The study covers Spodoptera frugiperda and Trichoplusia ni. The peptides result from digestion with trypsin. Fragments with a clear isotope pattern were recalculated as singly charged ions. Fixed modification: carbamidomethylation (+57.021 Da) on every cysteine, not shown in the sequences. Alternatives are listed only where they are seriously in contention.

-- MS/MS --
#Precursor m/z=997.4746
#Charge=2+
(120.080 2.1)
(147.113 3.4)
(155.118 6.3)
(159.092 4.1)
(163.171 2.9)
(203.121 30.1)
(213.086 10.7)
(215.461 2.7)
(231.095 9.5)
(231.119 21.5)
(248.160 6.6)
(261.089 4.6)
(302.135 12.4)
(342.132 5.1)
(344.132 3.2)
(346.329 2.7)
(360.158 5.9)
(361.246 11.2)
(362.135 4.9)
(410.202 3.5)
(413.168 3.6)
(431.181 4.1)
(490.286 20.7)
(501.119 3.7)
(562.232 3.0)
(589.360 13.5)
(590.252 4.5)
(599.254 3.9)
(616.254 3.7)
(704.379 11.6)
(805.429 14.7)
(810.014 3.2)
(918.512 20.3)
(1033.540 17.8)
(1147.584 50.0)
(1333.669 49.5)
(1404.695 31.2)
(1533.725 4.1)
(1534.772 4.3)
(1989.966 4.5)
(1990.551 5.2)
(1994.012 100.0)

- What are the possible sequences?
  VMETEAWNDLTDVELTK
Conf.: confident
Competing matches: none in contention

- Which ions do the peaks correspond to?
  147.113  y1
159.092  imm(W)
203.121  a2
231.119  b2
248.160  y2
261.089  internal ME
302.135  internal TEA
360.158  b3
361.246  y3
362.135  internal MET
431.181  internal ETEA
490.286  y4
589.360  y5
590.252  b5
704.379  y6
805.429  y7
918.512  y8
1033.540  y9
1147.584  y10
1333.669  y11
1404.695  y12
1533.725  y13